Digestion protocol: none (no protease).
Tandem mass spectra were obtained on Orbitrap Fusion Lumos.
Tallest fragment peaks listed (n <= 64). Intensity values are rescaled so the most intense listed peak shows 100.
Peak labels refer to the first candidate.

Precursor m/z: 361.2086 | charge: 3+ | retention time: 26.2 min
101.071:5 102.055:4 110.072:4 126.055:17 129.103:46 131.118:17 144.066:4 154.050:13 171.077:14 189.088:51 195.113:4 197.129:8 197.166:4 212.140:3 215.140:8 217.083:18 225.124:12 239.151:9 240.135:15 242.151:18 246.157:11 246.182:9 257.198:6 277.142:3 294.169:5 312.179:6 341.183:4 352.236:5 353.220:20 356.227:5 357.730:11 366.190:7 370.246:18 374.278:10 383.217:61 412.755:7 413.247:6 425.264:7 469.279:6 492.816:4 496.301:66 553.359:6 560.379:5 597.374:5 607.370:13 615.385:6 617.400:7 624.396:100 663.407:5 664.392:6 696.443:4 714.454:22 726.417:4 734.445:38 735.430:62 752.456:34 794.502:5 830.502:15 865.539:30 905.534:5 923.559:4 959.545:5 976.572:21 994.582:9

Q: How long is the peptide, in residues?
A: 9 residues.

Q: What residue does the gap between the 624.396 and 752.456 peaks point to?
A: Gap: 128.060 | Match: glutamine (Q) | Residue mass: 128.059

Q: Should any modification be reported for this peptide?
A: No, there is none to report.

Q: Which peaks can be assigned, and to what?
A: 246.157 = y2, 383.217 = y3, 496.301 = y4, 624.396 = y5, 752.456 = y6, 865.539 = y7, 994.582 = y8, 217.083 = b2, 366.190 = y3-17, 607.370 = y5-17, 735.430 = y6-17, 976.572 = y8-18, 189.088 = a2, 242.151 = int(LQ), 294.169 = int(HR), 101.071 = imm(Q), 102.055 = imm(E), 110.072 = imm(H)

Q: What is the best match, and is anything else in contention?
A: SELQKIHRA, 99%
Likely co-fragmented peptide: KLQPGSVKKV (3+), giving 246.182 = y2, 370.246 = b3, 374.278 = y3, 560.379 = y5, 617.400 = y6, 714.454 = y7